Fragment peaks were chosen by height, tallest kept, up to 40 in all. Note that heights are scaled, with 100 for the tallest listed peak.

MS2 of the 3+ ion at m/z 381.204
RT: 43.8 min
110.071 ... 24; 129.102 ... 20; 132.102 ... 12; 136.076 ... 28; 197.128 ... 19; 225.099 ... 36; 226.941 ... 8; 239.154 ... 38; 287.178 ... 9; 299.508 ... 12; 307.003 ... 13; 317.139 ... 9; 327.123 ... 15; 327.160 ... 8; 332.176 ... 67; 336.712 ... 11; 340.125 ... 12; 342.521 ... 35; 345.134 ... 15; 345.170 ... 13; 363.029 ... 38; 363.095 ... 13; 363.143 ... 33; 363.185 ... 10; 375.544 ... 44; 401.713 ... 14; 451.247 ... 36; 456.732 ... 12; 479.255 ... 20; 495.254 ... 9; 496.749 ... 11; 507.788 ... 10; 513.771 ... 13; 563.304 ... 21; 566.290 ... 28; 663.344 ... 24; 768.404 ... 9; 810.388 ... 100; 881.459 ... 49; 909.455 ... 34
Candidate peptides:
* SHDISRNVTL: high, 98%
PTMs: none | Elemental formula: C47H80N16O17 | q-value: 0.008 | Organism: Homo sapiens | Measured neutral mass: 1140.590 Da
Fragment matches:
immonium H: 110.071
y1: 132.102
b2: 225.099
b3: 340.125
b9-H2O^2: 496.749
b7: 810.388
a8: 881.459
b8: 909.455

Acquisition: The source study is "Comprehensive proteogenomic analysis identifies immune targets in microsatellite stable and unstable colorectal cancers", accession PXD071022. Biological source: Homo sapiens. Sample details: material: primary tumor tissue (colon); clinical group: colorectal adenocarcinoma; extract: HLA class I peptides (W6/32 immunoprecipitation). No protease step here; the peptides were measured undigested. Instrument | Orbitrap Ascend.